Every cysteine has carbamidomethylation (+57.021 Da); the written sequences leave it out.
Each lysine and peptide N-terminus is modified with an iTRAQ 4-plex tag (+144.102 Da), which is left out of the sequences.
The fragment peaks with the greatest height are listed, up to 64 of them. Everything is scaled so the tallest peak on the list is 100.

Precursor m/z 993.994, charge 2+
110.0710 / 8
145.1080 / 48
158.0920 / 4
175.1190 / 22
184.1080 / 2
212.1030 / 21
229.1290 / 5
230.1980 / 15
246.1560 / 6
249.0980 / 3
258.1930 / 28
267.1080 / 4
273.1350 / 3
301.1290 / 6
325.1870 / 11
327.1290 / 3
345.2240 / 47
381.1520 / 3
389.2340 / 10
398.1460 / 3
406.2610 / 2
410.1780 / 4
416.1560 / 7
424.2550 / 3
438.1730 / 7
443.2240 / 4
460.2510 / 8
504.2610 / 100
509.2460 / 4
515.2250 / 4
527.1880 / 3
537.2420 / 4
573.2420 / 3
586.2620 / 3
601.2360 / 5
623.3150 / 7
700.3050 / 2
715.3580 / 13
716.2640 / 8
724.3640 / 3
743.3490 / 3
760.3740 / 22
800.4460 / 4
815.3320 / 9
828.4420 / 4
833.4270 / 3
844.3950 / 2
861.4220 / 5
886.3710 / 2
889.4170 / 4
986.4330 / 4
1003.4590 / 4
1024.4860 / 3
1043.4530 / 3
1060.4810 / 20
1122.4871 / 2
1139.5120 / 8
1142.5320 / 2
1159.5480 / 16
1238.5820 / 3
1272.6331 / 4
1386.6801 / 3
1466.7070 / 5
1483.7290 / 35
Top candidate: IMDPNIVGNEHYDVAR
Match confidence: 99%
Mods: only the fixed ones
Calculated mass: 1985.9751 Da
Bonds covered: 15 of 15
Source protein: ATP synthase F(1) complex catalytic subunit beta, mitochondrial (Atp5f1b, P56480)
Organism: Mus musculus
Fragment ions:
504.2610	b3
145.1080	whole tag
345.2240	y3
1483.7290	y13
258.1930	b1
760.3740	y6
175.1190	y1
212.1030	PN internal
1060.4810	y9
1159.5480	y10
230.1980	a1
715.3580	b5
325.1870	PNI internal
389.2340	b2
110.0710	imm H
460.2510	y4
416.1560	HYD internal
623.3150	y5
438.1730	GNEH internal
246.1560	y2
301.1290	HY internal
1466.7070	y13-NH3
229.1290	y2-NH3
267.1080	EH internal
889.4170	y7
828.4420	b6
1272.6331	y11
986.4330	y8-NH3
1003.4590	y8
443.2240	y4-NH3
515.2250	HYDV internal
158.0920	y1-NH3
800.4460	a6
1043.4530	y9-NH3
327.1290	DPN internal
273.1350	HY-CO internal
743.3490	y6-NH3
1386.6801	y12
381.1520	NEH internal
424.2550	PNIV internal
249.0980	EH-H2O internal
1142.5320	y10-NH3
184.1080	PN-CO internal

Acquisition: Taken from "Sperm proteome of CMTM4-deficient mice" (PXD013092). The sample was prepared from Mus musculus. Recorded for this sample: material: sperm; itraq mix: Cmtm4 knockout and wild type. The enzyme used for digestion was trypsin. The instrument was Q Exactive.